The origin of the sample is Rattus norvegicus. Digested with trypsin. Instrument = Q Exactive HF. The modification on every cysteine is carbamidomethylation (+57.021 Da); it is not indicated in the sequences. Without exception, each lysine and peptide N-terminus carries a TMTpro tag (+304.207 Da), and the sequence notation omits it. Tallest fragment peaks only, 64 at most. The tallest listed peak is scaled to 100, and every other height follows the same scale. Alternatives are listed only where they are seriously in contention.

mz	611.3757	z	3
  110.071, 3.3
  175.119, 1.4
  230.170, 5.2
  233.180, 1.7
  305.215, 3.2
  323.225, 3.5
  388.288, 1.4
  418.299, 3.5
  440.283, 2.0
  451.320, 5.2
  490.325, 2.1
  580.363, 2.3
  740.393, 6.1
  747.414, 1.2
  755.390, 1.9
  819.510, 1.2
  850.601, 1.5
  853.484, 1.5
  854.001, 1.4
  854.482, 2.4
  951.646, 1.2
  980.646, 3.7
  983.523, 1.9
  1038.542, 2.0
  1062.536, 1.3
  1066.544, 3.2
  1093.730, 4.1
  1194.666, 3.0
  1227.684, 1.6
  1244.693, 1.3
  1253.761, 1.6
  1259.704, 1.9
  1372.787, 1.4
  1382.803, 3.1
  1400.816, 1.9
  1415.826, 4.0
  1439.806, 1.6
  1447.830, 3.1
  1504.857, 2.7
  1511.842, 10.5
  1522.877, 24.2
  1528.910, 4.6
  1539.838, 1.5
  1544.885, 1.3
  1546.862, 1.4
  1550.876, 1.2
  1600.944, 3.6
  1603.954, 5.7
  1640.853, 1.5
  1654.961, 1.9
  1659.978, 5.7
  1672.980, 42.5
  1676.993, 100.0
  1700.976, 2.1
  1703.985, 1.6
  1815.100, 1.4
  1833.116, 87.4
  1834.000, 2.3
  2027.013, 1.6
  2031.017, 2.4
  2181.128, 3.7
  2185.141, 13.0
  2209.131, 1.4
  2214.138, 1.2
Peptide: LKEICEK 90%
Molecular formula: C63[13C]21H145N13[15N]6O22S | Theoretical neutral mass: 1831.1059 Da | Error: -0.3 ppm | Backbone bonds with an ion: 6 of 6 | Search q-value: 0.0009 | Protein match: 1-phosphatidylinositol 4,5-bisphosphate phosphodiesterase beta-1 (Plcb1, P10687) | Location: 1057-1063 | Taxon: Rattus norvegicus | Measured neutral mass: 1831.105 Da
Peaks accounted for: cleaved tag (305.215), b1 (418.299), y1 (451.320), b3++ (490.325), y2 (580.363), y3 (740.393), b2 (850.601), y4 (853.484), a3 (951.646)